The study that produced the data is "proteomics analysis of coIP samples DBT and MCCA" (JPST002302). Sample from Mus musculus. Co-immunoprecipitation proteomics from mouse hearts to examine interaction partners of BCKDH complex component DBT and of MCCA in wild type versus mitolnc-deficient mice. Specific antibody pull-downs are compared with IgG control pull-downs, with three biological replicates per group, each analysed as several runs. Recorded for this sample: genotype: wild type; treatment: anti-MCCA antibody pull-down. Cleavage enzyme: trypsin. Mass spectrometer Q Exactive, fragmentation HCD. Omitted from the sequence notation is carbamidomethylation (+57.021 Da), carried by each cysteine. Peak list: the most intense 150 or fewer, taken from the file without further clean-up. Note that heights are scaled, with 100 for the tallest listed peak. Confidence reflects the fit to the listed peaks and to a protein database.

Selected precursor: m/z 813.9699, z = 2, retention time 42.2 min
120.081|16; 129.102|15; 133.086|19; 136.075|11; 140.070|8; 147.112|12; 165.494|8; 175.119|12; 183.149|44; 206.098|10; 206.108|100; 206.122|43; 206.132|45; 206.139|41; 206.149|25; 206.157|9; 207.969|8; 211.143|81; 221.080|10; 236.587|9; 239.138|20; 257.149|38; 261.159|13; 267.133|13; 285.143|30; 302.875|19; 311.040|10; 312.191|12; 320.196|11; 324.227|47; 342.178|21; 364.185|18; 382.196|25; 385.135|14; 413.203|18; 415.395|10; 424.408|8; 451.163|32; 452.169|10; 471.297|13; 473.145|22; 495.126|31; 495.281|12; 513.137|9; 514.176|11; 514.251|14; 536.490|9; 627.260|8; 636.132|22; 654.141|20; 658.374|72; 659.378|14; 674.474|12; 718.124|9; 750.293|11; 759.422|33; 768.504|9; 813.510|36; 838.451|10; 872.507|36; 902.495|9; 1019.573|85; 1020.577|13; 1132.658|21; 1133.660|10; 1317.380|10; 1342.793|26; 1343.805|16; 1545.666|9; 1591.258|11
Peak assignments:
m/z 147.112: y1 +K
m/z 658.374: y6
m/z 759.422: y7 +T
m/z 872.507: y8 +I
m/z 1019.573: y9 +F
m/z 1132.658: y10 +I
m/z 1342.793: y12 +PL
m/z 285.143: b2 +[Acetyl]-EL
m/z 382.196: b3 +P
m/z 495.281: b4 +L
m/z 129.102: y1-H2O
m/z 267.133: b2-H2O
m/z 364.185: b3-H2O
m/z 257.149: a2
m/z 312.191: ITP internal
m/z 324.227: LPL internal
m/z 413.203: PLSD internal
m/z 471.297: PLIF internal
m/z 120.081: imm. F
m/z 659.378: y6+i
m/z 1020.577: y9+i
m/z 1133.660: y10+i
m/z 1343.805: y12+i
Possible peptides: {"[Acetyl]-ELPLIFITPLSDVK": "likely, 70%"}